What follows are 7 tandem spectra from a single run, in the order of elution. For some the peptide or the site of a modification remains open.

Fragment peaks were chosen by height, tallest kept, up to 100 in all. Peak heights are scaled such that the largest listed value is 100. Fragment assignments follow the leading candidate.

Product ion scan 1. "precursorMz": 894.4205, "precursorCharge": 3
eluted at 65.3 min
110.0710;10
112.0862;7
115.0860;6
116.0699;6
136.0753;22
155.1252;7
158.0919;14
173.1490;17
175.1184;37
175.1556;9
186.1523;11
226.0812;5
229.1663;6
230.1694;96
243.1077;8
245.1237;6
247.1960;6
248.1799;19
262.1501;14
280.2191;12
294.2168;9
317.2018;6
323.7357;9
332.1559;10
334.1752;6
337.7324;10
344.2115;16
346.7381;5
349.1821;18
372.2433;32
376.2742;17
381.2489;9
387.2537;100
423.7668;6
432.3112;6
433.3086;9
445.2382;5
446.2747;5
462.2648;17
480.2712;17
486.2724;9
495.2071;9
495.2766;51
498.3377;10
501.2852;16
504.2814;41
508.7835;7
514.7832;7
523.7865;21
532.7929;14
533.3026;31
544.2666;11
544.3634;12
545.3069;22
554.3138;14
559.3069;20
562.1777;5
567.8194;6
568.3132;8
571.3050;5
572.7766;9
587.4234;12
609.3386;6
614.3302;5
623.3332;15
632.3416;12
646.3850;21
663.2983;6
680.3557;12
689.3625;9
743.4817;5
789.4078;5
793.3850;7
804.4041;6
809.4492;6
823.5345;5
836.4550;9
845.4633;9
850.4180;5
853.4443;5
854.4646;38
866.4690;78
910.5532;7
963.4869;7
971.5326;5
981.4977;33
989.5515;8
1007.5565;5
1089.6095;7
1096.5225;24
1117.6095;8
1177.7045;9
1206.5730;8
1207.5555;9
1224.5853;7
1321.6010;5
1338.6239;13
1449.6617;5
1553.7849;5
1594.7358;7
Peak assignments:
y1	175.1184
y2	262.1501
y3	349.1821
y4	462.2648
y5	533.3026
y6	646.3850
y7	809.4492
y8	866.4690
y9	981.4977
y10	1096.5225
y11	1224.5853
y12	1338.6239
y15	1594.7358
b1	587.4234
b1(2+)	294.2168
b2(2+)	337.7324
b5(2+)	544.2666
b6(2+)	572.7766
y1-17	158.0919
y2-17	245.1237
y3-17	332.1559
y4-17	445.2382
y9-18	963.4869
y11-18	1206.5730
y11-17	1207.5555
y12-17	1321.6010
y13-17	1449.6617
b3-98	743.4817
b3-98(2+)	372.2433
b5-98	989.5515
b5-98(2+)	495.2766
b6-98(2+)	523.7865
b7-98	1117.6095
b7-98(2+)	559.3069
b8-98(2+)	623.3332
b9-98(2+)	680.3557
int(QN)	243.1077
int(GYL)	334.1752
imm(R-17)	112.0862
imm(Y)	136.0753
intact tag	230.1694
Candidate sequences: {"[TMT6plex]-K[TMT6plex]SS[Phospho]MDGAQNQDDGYLALSSR": 0.85}
Modifications: a TMT 6/10/11-plex tag on the N-terminus, a TMT 6/10/11-plex tag on K1 and phosphorylation on S3; Share of listed intensity explained: 52%; Source protein: Neuron navigator 2 (NAV2, Q8IVL1); Position in protein: 1189-1208; Species: Homo sapiens

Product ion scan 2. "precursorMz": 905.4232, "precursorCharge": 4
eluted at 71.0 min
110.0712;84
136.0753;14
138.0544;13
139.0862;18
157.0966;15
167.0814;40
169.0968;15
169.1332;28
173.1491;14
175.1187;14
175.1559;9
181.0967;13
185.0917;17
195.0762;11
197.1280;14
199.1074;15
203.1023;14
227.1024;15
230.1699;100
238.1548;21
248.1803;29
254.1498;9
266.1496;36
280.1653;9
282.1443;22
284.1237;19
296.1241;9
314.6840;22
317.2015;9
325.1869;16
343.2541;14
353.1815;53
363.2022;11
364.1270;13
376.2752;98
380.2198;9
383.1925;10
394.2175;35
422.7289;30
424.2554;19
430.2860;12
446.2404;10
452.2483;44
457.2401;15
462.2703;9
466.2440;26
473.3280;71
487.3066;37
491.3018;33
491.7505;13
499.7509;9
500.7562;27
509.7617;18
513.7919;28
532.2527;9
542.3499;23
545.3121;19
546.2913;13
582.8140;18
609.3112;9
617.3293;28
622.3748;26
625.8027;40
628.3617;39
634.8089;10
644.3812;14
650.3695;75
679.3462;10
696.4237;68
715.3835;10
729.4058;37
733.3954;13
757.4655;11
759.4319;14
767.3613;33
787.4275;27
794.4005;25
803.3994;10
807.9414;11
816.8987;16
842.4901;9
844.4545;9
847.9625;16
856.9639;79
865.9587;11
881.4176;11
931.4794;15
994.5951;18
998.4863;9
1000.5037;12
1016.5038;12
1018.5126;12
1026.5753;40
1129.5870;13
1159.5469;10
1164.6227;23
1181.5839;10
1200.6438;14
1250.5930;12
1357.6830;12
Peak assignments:
y1	376.2752
y2	491.3018
y3	628.3617
y3(2+)	314.6840
y4	729.4058
y5	842.4901
y7	1026.5753
y7(2+)	513.7919
y9	1200.6438
b1	317.2015
b2	430.2860
b3	487.3066
b4	650.3695
b5	787.4275
b5(2+)	394.2175
b6	844.4545
b6(2+)	422.7289
b7	931.4794
b7(2+)	466.2440
b8	1018.5126
b8(2+)	509.7617
b9	1181.5839
y12-98(2+)	733.3954
b7-18(2+)	457.2401
b8-18	1000.5037
b8-18(2+)	500.7562
b10-98	1250.5930
b10-98(2+)	625.8027
b13-98(2+)	767.3613
b14-98(2+)	816.8987
b15-98(2+)	881.4176
a4	622.3748
a5	759.4319
int(GV)	157.0966
int(SP-18)	167.0814
int(PV-28)	169.1332
int(SP)	185.0917
int(PV)	197.1280
int(PE-28)	199.1074
int(PE)	227.1024
int(PEG)	284.1237
int(PVS[Phospho])	364.1270
int(PEGV)	383.1925
imm(H)	110.0712
imm(Y)	136.0753
intact tag	230.1699
Candidate sequences: {"[TMT6plex]-SLGYHGSSYS[Phospho]PEGVEPVS[Phospho]PVSSPSLTHDK[TMT6plex]": 0.85, "[TMT6plex]-SLGYHGSSYS[Phospho]PEGVEPVSPVSS[Phospho]PSLTHDK[TMT6plex]": 0.10}
Positional isomers that this scan does not fully resolve.
Modifications: a TMT 6/10/11-plex tag on the N-terminus, phosphorylation on S10, phosphorylation on S18 and a TMT 6/10/11-plex tag on K29; Share of listed intensity explained: 55%; Source protein: Nuclear receptor corepressor 2 (NCOR2, Q9Y618); Position in protein: 2037-2065; Species: Homo sapiens

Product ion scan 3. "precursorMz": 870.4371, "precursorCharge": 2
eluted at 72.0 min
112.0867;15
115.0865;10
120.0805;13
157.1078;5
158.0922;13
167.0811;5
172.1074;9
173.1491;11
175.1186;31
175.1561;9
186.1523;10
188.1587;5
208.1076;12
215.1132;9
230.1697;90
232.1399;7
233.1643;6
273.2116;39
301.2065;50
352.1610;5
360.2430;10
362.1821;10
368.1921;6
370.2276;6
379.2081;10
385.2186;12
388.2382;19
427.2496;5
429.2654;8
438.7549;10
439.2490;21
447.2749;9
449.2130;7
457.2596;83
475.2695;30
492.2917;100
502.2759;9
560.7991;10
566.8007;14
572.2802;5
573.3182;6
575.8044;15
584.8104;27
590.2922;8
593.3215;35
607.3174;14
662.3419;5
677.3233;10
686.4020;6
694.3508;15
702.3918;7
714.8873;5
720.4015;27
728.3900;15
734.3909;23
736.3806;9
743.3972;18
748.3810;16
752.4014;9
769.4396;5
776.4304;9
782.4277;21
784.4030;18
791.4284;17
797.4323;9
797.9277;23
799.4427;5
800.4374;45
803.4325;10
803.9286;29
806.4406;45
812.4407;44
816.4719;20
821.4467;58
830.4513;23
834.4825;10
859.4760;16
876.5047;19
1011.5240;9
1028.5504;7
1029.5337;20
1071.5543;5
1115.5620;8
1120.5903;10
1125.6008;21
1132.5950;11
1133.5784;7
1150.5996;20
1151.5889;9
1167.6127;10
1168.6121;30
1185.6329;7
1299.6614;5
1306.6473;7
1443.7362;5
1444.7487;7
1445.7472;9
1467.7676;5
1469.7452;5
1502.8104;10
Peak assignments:
y1	175.1186
y2	232.1399
y3	379.2081
y4	492.2917
y5	607.3174
y6	720.4015
y7	876.5047
y7(2+)	438.7549
y10	1185.6329
y10(2+)	593.3215
b1	301.2065
b2	388.2382
y1-18	157.1078
y1-17	158.0922
y2-17	215.1132
y3-17	362.1821
y4-17	475.2695
y5-17	590.2922
y6-18	702.3918
y7-17	859.4760
y9-17	1071.5543
y10-17	1168.6121
y10-17(2+)	584.8104
b2-18	370.2276
b3-98	457.2596
b9-98	1150.5996
b9-98(2+)	575.8044
b12-98	1467.7676
b12-98(2+)	734.3909
a1	273.2116
a2	360.2430
precursor-98(2+)	821.4467
int(DRI)	385.2186
int(PPDRID)	694.3508
imm(R-17)	112.0867
imm(F)	120.0805
intact tag	230.1697
Candidate sequences: {"[TMT6plex]-ASS[Phospho]PPDRIDIFGR": 0.99}
Modifications: a TMT 6/10/11-plex tag on the N-terminus and phosphorylation on S3; Share of listed intensity explained: 54%; Source protein: Arginine and glutamate-rich protein 1 (ARGLU1, Q9NWB6); Position in protein: 75-87; Species: Homo sapiens

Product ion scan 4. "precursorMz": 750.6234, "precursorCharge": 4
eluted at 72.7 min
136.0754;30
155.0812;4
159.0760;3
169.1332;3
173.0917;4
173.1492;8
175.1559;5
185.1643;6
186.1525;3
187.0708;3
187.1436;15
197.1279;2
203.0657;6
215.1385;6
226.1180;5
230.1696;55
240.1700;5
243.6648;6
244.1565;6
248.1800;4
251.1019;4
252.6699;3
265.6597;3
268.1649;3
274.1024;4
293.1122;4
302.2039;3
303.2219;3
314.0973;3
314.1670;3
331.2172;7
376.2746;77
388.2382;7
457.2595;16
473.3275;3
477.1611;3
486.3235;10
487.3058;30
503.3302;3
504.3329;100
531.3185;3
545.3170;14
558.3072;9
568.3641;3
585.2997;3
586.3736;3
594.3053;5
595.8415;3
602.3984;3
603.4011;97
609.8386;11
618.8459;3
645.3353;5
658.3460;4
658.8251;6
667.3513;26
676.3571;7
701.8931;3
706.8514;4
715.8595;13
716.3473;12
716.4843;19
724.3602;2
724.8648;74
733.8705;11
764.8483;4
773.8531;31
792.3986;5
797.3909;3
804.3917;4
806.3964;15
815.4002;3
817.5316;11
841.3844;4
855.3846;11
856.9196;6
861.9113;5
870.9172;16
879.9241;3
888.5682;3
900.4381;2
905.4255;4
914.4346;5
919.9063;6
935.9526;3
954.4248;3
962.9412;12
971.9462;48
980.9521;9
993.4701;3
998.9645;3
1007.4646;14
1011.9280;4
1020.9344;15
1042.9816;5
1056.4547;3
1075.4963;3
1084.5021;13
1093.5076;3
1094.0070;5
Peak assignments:
y1	376.2746
y2	504.3329
y2(2+)	252.6699
y3	603.4011
y3(2+)	302.2039
y4	716.4843
y5	817.5316
y6	888.5682
b1	331.2172
b2	388.2382
b7(2+)	594.3053
b8(2+)	658.8251
b10(2+)	773.8531
b11(2+)	855.3846
b12(2+)	919.9063
b14(2+)	1020.9344
b15(2+)	1056.4547
y2-18	486.3235
y2-17	487.3058
y2-17(2+)	244.1565
y3-17	586.3736
b3-98	457.2595
b4-98	558.3072
b5-98	645.3353
b7-98(2+)	545.3170
b7-18(2+)	585.2997
b8-98(2+)	609.8386
b9-98(2+)	667.3513
b10-98(2+)	724.8648
b10-18(2+)	764.8483
b11-98(2+)	806.3964
b12-98(2+)	870.9172
b13-98(2+)	914.4346
b13-18(2+)	954.4248
b14-98(2+)	971.9462
b14-18(2+)	1011.9280
b15-98(2+)	1007.4646
b16-98(2+)	1042.9816
b17-98(2+)	1093.5076
a1	303.2219
int(AT-18)	155.0812
int(DA-28)	159.0760
int(AT)	173.0917
int(DA)	187.0708
int(TI-28)	187.1436
int(TI-18)	197.1279
int(SD)	203.0657
int(TI)	215.1385
int(SDA)	274.1024
int(YE)	293.1122
imm(Y)	136.0754
intact tag	230.1696
b17-98(2+) 13C	1094.0070
Candidate sequences: {"[TMT6plex]-TGS[Phospho]TSSK[TMT6plex]EDDYESDAATIVQK[TMT6plex]": 0.80, "[TMT6plex]-TGST[Phospho]SSK[TMT6plex]EDDYESDAATIVQK[TMT6plex]": 0.10, "[TMT6plex]-TGSTS[Phospho]SK[TMT6plex]EDDYESDAATIVQK[TMT6plex]": 0.05}
Positional isomers that this scan does not fully resolve.
Source protein: E3 ubiquitin-protein ligase UBR4 (UBR4, Q5T4S7); Position in protein: 360-380; Species: Homo sapiens

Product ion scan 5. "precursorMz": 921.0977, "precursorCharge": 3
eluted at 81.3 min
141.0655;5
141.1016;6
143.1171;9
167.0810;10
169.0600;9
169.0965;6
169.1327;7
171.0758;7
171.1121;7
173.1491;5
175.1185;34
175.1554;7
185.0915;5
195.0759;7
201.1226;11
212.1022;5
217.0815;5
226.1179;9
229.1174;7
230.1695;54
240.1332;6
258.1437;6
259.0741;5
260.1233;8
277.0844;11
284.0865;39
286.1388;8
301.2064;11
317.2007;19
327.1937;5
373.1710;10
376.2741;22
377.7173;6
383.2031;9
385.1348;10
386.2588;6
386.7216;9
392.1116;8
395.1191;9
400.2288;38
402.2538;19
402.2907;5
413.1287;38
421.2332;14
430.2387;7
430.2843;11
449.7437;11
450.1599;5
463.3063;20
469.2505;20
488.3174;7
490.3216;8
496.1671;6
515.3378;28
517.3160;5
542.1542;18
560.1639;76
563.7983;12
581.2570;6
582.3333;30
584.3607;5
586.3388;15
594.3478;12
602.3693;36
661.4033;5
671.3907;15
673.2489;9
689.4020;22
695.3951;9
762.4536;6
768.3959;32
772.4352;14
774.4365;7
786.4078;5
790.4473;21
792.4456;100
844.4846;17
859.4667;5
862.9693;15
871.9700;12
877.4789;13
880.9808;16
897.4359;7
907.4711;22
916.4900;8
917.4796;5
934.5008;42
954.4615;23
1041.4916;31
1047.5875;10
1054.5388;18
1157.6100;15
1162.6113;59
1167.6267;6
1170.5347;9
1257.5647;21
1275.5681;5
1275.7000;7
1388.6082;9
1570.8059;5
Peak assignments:
y1	175.1185
y3	400.2288
b1	301.2064
b2	402.2538
b3	515.3378
b4	602.3693
b5	689.4020
b6	790.4473
b7	877.4789
b8	934.5008
b9	1047.5875
b10	1162.6113
b11	1275.7000
y3-17	383.2031
y4-98	469.2505
y5-98	582.3333
y7-98	768.3959
y8-98	897.4359
y9-98	954.4615
y10-98	1041.4916
y11-98	1170.5347
y12-98	1257.5647
y13-98	1388.6082
b4-18	584.3607
b5-18	671.3907
b6-18	772.4352
b7-18	859.4667
b8-18	916.4900
a5	661.4033
a6	762.4536
int(SGL-18)	240.1332
int(SGL)	258.1437
int(GLD)	286.1388
int(SGLD)	373.1710
intact tag	230.1695
Candidate sequences: {"[TMT6plex]-ATLSSTSGLDLMSESGEGEIS[Phospho]PQR": 0.99}
Modifications: a TMT 6/10/11-plex tag on the N-terminus and phosphorylation on S21; Share of listed intensity explained: 45%; Source protein: LIM domain only protein 7 (LMO7, Q8WWI1); Position in protein: 1006-1029; Species: Homo sapiens

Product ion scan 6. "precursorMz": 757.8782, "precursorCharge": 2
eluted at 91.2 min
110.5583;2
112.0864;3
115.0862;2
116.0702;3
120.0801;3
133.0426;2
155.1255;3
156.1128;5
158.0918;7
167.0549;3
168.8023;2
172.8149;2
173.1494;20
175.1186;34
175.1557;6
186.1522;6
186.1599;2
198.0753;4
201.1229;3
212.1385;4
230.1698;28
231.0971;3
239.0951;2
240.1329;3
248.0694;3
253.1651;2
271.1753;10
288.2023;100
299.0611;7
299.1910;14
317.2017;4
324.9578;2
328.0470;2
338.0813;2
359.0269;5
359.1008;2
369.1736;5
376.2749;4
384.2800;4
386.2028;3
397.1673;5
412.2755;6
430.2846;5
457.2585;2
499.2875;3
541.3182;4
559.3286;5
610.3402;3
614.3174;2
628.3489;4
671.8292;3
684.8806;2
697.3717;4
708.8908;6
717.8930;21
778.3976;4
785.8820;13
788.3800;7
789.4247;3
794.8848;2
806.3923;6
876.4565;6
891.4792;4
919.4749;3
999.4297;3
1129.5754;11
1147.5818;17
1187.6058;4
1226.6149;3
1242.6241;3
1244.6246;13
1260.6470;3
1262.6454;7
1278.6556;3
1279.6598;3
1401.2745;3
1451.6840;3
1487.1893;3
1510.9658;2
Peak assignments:
y1	175.1186
y2	288.2023
y6	789.4247
y7	876.4565
b1	397.1673
b6	999.4297
y1-17	158.0918
y2-17	271.1753
y3-17	386.2028
y4-17	499.2875
b2-98	412.2755
b3-98	541.3182
b4-98	628.3489
b5-98	788.3800
b8-98	1129.5754
a1	369.1736
precursor-98(2+)	708.8908
int(SC[Carbamidomethyl])	248.0694
imm(R-17)	112.0864
imm(C(cam))	133.0426
intact tag	230.1698
Candidate sequences: {"[TMT6plex]-S[Phospho]LESC[Carbamidomethyl]LLDLR": 0.80, "[TMT6plex]-SLES[Phospho]C[Carbamidomethyl]LLDLR": 0.20}
Positional isomers that this scan does not fully resolve.
Source protein: Protein FAM83H (FAM83H, Q6ZRV2); Position in protein: 785-794; Species: Homo sapiens

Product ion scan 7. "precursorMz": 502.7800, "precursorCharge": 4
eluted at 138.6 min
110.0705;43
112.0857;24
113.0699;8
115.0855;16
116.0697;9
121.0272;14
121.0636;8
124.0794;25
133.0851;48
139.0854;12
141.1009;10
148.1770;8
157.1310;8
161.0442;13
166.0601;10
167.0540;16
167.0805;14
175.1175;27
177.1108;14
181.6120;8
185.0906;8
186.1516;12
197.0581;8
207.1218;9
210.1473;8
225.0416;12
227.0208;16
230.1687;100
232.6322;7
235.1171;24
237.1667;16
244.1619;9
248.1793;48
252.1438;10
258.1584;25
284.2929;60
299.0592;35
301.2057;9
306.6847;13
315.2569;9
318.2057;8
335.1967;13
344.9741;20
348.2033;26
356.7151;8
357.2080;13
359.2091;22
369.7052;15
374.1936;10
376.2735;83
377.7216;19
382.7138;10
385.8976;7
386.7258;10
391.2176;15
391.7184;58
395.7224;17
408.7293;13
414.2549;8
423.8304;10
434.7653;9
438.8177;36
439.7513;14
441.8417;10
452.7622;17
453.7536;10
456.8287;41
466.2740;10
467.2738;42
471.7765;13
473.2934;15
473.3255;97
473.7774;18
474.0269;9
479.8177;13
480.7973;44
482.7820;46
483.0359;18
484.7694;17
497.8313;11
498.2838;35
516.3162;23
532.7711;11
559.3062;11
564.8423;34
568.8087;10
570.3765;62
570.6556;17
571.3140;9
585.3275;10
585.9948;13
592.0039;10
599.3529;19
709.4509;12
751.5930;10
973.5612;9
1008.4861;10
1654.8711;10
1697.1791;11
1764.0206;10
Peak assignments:
y1	376.2735
y2	473.3255
y2(2+)	237.1667
y3	570.3765
y6(2+)	480.7973
y7(2+)	516.3162
y8(2+)	564.8423
b1	359.2091
b2(2+)	258.1584
b3(2+)	306.6847
b4(2+)	357.2080
y4-17	709.4509
y9-98(2+)	599.3529
b2-17	498.2838
b4-18(2+)	348.2033
b5-98(2+)	391.7184
int(PHR)	391.2176
int(PAPHR)	559.3062
imm(H)	110.0705
imm(R-17)	112.0857
intact tag	230.1687
Candidate sequences: {"[TMT6plex]-ERPTS[Phospho]PAPHRPPK[TMT6plex]": 0.95}
Modifications: a TMT 6/10/11-plex tag on the N-terminus, phosphorylation on S5 and a TMT 6/10/11-plex tag on K13; Share of listed intensity explained: 39%; Source protein: NAD-dependent protein deacylase sirtuin-6 (SIRT6, Q8N6T7); Position in protein: 334-346; Species: Homo sapiens

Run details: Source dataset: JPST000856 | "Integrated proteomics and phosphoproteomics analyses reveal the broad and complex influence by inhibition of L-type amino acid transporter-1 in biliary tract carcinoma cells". The sample was sourced from Homo sapiens. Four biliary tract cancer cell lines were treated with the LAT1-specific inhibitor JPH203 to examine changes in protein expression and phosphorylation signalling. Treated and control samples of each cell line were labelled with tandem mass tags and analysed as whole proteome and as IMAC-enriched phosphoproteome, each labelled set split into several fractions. Conditions of this sample: strain: HuCCT1; material: biliary tract cancer cells; extract: IMAC phosphopeptide enrichment. Protease used: trypsin. The instrument used was Q Exactive.